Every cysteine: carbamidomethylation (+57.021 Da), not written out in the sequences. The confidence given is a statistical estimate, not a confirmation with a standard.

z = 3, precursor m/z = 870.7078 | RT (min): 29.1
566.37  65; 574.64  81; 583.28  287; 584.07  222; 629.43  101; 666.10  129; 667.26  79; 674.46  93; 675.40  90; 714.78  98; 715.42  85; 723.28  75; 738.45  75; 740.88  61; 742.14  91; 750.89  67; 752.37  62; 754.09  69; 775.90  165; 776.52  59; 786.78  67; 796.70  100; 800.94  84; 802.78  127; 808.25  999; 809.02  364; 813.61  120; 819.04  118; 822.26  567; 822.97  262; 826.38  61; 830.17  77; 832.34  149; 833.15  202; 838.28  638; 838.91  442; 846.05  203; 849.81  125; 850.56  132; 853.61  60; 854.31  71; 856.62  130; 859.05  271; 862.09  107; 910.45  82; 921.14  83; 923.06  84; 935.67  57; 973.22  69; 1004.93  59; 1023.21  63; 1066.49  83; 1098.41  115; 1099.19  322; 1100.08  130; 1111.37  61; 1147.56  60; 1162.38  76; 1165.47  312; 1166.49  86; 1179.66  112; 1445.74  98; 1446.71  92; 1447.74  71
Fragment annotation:
mz,ion
738.45,y6
910.45,y8
1165.47,y11
583.28,y11²⁺
750.89,y14²⁺
1098.41,y20²⁺
775.90,y21³⁺
808.25,y22³⁺
1445.74,b13
1147.56,y11-H2O
859.05,y17-H3PO4²⁺
1179.66,b11-H3PO4
674.46,b13-H3PO4²⁺
838.28,prec-H3PO4³⁺
1166.49,y11 isotope
1446.71,b13 isotope
Proposed peptide: TSPEPQRENAS[Phospho]PAPGTTAEEAM[Oxidation]SR
Confidence in the match: medium
Runners-up: TS[Phospho]PEPQRENASPAPGTTAEEAM[Oxidation]SR (very low)
Protein match: Large proline-rich protein BAG6 (Bag6, Q9Z1R2) | Organism: Mus musculus | Neutral mass: 2609.102 Da

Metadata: Taxon: Mus musculus. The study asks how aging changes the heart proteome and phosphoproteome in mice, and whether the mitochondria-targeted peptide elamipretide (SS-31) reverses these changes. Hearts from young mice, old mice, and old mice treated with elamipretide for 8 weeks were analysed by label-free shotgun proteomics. Recorded for this sample: material: heart; extract: phosphopeptide enrichment (Fe-IMAC); method: LTQ Orbitrap Velos, CID ion trap MS/MS. The digestion used trypsin. How were the ions fragmented? By CID. Fragment m/z values are accurate only to about 0.5.